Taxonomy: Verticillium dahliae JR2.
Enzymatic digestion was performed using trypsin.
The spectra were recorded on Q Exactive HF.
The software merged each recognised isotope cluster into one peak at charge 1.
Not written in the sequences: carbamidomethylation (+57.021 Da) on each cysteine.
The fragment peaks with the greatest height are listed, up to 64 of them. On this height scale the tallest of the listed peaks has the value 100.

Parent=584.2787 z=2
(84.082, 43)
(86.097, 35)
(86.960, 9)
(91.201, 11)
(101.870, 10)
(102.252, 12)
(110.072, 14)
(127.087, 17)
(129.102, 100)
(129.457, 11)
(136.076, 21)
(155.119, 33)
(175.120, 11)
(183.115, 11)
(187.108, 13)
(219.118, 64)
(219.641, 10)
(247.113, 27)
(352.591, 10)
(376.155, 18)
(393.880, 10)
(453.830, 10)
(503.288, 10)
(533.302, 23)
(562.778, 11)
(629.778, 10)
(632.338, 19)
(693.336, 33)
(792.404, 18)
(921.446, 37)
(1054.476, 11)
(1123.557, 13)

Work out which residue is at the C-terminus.
Arginine (R)

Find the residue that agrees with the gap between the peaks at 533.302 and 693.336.
A gap of 160.034 fits cysteine (C) with carbamidomethylation, residue mass 160.031.

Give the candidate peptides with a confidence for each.
M(+15.99)VEVCGTISR (99%)

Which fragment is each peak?
86.097: Imm-L/I, 175.120: y1, 219.118: a2, 247.113: b2, 376.155: b3, 533.302: y5, 693.336: y6, 792.404: y7, 921.446: y8

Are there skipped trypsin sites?
None were missed.

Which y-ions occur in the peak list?
y1, y5, y6, y7 and y8.

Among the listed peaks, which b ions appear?
b2 and b3.

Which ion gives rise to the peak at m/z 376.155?
For m/z 376.155, the assignment is b3: the first 3 residues (MVE), charge 1+.